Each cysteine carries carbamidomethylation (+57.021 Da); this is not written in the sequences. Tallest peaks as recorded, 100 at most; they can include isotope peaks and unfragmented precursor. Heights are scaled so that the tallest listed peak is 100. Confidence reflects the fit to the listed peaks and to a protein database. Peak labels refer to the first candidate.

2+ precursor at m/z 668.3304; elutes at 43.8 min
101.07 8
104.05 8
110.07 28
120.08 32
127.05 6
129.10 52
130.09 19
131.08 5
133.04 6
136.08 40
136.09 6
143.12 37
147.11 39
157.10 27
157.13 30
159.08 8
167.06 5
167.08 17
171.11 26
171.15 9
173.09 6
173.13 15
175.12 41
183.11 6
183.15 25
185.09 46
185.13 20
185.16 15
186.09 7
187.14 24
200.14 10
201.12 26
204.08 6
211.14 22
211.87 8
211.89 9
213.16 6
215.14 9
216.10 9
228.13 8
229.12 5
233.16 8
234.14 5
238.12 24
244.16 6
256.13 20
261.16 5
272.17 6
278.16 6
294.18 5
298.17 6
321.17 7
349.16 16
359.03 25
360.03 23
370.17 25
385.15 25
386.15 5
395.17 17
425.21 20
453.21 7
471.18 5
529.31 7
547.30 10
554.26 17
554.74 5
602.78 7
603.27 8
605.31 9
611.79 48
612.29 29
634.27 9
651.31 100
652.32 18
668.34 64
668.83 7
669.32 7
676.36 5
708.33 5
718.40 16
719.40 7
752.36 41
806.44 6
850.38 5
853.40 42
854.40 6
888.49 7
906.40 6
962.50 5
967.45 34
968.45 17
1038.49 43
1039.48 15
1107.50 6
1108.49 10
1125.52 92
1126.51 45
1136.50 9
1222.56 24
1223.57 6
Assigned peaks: 175.12 y1 +R; 425.21 y3 +SY; 554.26 y4 +E; 651.31 y5 +P; 752.36 y6 +T; 853.40 y7 +T; 967.45 y8 +N; 1038.49 y9 +A; 1125.52 y10 +S; 1222.56 y11 +P; 611.79 y11²⁺; 211.14 b2 +IP; 298.17 b3 +S; 634.27 y5-NH3; 1107.50 y10-H2O; 1108.49 y10-NH3; 602.78 y11-H2O²⁺; 603.27 y11-NH3²⁺; 183.15 a2; 131.08 int SA-CO; 157.10 int PS-CO; 159.08 int SA; 167.08 int PS-H2O; 185.09 int PS; 186.09 int AN; 216.10 int NT; 238.12 int PSA-H2O; 256.13 int PSA; 370.17 int PSAN; 136.08 Y immonium; 612.29 y11²⁺+i; 854.40 y7+i; 968.45 y8+i; 1223.57 y11+i
Proposed sequence: IPSANTTPESYR, probability 99%
Molecular formula: C57H90N16O21
Error: -0.3 ppm
Share of listed intensity explained: 49%
Bonds covered: 10 of 11
Neutral mass: 1334.646 Da

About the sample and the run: The protease used was trypsin. Spectra were acquired on Q Exactive HF.